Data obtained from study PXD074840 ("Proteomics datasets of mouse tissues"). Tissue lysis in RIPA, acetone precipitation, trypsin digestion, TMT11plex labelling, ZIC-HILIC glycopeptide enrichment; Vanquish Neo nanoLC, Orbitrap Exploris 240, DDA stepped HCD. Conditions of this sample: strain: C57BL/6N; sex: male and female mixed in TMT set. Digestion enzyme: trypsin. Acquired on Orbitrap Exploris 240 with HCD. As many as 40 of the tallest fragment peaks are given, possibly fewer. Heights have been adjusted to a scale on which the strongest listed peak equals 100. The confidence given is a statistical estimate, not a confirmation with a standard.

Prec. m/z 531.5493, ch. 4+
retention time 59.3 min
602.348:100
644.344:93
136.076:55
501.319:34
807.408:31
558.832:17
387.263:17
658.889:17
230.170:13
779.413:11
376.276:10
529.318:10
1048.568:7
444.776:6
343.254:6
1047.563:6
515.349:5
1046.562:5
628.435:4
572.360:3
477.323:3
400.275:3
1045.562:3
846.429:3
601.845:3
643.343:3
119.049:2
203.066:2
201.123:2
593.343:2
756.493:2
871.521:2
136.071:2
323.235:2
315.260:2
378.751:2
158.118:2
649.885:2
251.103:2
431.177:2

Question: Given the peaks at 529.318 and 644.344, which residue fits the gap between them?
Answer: A residue mass of 115.027, that of aspartate (D), matches the observed gap of 115.026.

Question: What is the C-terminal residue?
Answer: Residue: lysine (K).

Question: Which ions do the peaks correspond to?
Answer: {"y_1+ +K[+229.1629]": 376.28, "y_3++ +LR": 323.24, "y_4++ +Q": 387.26, "y_5++ +D": 444.78, "y_6++ +L": 501.32, "y_7++ +D": 558.83, "y_8++ +S": 602.35, "y_9++ +I": 658.89, "b_1+ +[+229.1629]-I": 343.25, "b_2+ +G": 400.28, "b_3+ +E": 529.32, "b_4+ +D": 644.34, "b_5+ +Y": 807.41, "y_2-NH3+": 515.35, "y_3-NH3+": 628.44, "y_4-NH3+": 756.49, "y_4-NH3++": 378.75, "y_5-NH3+": 871.52, "y_8-H2O++": 593.34, "y_9-H2O++": 649.89, "a_1+": 315.26, "a_5+": 779.41, "internal IS": 201.12, "internal SD": 203.07, "internal SDLD": 431.18, "Imm-Y": 136.08, "whole tag": 230.17}

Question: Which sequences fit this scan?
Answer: [+229.1629]-IGEDYISDLDQLRK[+229.1629]
ID confidence: 99%

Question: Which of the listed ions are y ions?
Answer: y1, y3, y4, y5, y6, y7, y8 and y9.

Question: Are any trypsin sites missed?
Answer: 1, C-terminal to R13.

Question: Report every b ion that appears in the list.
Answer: b1, b2, b3, b4 and b5.